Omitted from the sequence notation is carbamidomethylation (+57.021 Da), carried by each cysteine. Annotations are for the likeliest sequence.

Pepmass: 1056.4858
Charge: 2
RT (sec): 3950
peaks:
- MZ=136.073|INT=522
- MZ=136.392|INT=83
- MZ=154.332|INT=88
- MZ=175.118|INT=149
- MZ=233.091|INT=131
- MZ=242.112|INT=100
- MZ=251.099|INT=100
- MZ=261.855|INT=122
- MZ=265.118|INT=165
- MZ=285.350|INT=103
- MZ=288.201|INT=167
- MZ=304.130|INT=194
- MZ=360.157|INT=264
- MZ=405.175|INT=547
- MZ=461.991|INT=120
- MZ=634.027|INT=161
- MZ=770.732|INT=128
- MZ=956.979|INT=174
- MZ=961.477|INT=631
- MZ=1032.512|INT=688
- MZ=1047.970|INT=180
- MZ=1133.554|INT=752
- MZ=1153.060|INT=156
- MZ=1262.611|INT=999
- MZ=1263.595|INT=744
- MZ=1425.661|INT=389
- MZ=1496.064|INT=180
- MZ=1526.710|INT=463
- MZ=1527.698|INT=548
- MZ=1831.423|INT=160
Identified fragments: imm. Y at 136.073, y1 at 175.118, b2-H2O at 233.091, b2 at 251.099, y2 at 288.201, b3-H2O at 304.130, b4-H2O at 405.175, y8 at 961.477, y9 at 1032.512, parent-NH3^2+ at 1047.970, y10 at 1133.554, y11 at 1262.611, y12 at 1425.661, y13 at 1526.710
Candidate peptides:
  YSATYTYETATNCANLLR (prob. 99%)
Elemental formula: C91H138N24O32S; Monoisotopic mass: 2110.9630 Da; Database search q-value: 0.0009; Taxon: Drosophila melanogaster; Residues the ladder does not order: Y1-S2, A3-Y5, T11-L16

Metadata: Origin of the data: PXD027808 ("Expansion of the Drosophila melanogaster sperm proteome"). Taxon: Drosophila melanogaster. Experimental condition: strain: w1118; material: sperm from seminal vesicles; time: 7 days old; medium: cornmeal medium. Peptides were generated by digestion with trypsin. Acquired on Q Exactive.